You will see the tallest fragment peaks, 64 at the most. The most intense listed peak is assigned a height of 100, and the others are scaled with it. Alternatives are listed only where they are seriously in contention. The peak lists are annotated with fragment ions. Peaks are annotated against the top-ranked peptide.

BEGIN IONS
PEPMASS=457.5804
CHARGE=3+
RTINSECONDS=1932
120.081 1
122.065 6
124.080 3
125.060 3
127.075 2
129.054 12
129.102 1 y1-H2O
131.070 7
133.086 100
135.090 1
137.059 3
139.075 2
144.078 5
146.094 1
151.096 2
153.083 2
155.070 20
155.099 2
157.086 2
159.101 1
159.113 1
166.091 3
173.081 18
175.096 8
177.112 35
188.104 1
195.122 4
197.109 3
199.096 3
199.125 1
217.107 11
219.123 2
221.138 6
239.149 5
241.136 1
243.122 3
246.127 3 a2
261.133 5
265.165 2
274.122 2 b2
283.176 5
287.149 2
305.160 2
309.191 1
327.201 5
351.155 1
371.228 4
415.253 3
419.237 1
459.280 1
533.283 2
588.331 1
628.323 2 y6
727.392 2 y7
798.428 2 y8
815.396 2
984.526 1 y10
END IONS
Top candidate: LC(cam)LSVAVGHVGMK, likely
Measured neutral mass: 1369.719 Da

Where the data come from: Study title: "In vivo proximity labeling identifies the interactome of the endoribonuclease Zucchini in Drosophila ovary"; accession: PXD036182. Sample source (organism): Drosophila melanogaster. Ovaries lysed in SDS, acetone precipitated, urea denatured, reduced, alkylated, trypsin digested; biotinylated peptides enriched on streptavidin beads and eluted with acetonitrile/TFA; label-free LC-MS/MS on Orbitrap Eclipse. Sample conditions: material: ovary; extract: streptavidin-enriched biotinylated peptides. Proteins were proteolysed with trypsin. Mass spectrometer Orbitrap Eclipse, fragmentation HCD.